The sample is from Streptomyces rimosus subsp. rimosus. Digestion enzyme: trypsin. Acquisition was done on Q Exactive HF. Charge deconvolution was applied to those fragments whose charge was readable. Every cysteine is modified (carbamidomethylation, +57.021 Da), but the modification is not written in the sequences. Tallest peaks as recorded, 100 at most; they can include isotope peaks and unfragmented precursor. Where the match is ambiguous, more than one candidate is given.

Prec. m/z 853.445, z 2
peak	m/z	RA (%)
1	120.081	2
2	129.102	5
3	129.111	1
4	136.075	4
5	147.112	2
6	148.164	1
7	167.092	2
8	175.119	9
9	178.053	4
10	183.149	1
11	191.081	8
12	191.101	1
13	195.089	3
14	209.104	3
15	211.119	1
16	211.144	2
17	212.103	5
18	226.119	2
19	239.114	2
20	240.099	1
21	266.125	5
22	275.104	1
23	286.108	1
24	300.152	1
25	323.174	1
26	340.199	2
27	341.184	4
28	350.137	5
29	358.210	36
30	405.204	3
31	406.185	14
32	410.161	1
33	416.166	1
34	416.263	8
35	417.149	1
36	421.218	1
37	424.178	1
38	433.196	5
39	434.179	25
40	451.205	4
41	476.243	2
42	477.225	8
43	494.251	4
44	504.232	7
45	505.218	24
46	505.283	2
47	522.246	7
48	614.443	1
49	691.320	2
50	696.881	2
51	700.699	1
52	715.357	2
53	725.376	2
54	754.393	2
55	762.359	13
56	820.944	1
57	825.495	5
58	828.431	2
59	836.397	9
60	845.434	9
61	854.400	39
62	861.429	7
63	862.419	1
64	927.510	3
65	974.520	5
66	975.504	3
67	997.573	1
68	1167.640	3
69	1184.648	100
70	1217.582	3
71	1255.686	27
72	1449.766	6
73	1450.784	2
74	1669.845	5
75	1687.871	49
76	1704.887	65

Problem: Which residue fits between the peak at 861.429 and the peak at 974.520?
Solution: The interval measures 113.091 and matches leucine or isoleucine (L/I), residue mass 113.084.

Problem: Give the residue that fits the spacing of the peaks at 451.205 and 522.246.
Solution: A gap of 71.041 fits alanine (A), residue mass 71.037.

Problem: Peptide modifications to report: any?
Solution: No, none to report.

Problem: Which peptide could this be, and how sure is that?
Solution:
1. QQGHAPLLVACDLQR (99%)

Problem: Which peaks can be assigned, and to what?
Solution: 1184.65 -> y10, 1255.69 -> y11, 434.18 -> b4-NH3, 505.22 -> b5-NH3, 762.36 -> y6, 175.12 -> y1, 416.26 -> y3, 504.23 -> b5-H2O, 522.25 -> b5, 861.43 -> y7, 1449.77 -> y13, 433.20 -> b4-H2O, 266.13 -> internal GHA, 974.52 -> y8, 494.25 -> a5, 451.21 -> b4, 195.09 -> internal GH, 209.10 -> internal HA, 927.51 -> b9-NH3, 239.11 -> b2-H2O, 167.09 -> internal GH-CO, 211.14 -> internal PL, 715.36 -> b7-NH3, 691.32 -> y5, 828.43 -> b8-NH3, 696.88 -> y12++, 183.15 -> internal PL-CO, 240.10 -> b2-NH3

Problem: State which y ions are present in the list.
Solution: y1, y3, y5, y6, y7, y8, y10, y11, y12 and y13.

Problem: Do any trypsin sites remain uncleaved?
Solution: No missed sites.